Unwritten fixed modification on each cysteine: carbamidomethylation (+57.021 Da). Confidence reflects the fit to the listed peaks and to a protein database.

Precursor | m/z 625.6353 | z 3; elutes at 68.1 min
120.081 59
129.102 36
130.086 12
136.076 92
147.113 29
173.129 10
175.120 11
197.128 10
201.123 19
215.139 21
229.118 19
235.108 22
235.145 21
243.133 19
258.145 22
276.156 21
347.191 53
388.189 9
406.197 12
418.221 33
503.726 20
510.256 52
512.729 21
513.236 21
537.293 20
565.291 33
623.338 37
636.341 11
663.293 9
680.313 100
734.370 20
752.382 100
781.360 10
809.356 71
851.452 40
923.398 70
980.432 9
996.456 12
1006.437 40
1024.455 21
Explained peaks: y6 at 752.382; b5 at 680.313; imm. Y at 136.076; b6 at 809.356; b7 at 923.398; imm. F at 120.081; y3 at 347.191; y4 at 510.256; b8-H2O at 1006.437; y7 at 851.452; y5 at 623.338; y1-H2O at 129.102; b4 at 565.291; b3 at 418.221; y1 at 147.113; y2-H2O at 258.145; int. YA at 235.108; b8++ isotope at 513.236; b8++ at 512.729; y2 at 276.156; b8 at 1024.455; int. EL-CO at 215.139; a4 at 537.293; b8-H2O++ at 503.726; y6-H2O at 734.370; int. VE at 229.118; int. TV at 201.123; int. EL at 243.133; a8 at 996.456; y1-NH3 at 130.086; int. ELY at 406.197; a6 at 781.360; int. TV-CO at 173.129; b5-NH3 at 663.293; int. ELY-H2O at 388.189
Ranking:
1. RFNFDENTVELYAEK, 99%
Modifications: none
Error: -0.3 ppm
Intensity explained: 95%
Bonds covered: 12 of 14
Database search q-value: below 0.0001
Taxon: Solanum lycopersicum
Order taken from the database: R1-N3

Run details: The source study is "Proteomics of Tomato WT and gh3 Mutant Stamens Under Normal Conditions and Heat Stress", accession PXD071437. The sample under study is from Solanum lycopersicum. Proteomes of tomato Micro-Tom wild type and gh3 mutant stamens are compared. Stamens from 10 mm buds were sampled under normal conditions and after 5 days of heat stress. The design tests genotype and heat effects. Conditions of this sample: strain: Micro-Tom; material: stamens from 10 mm floral buds. The digest was prepared with trypsin. Mass spectrometer used: Q Exactive.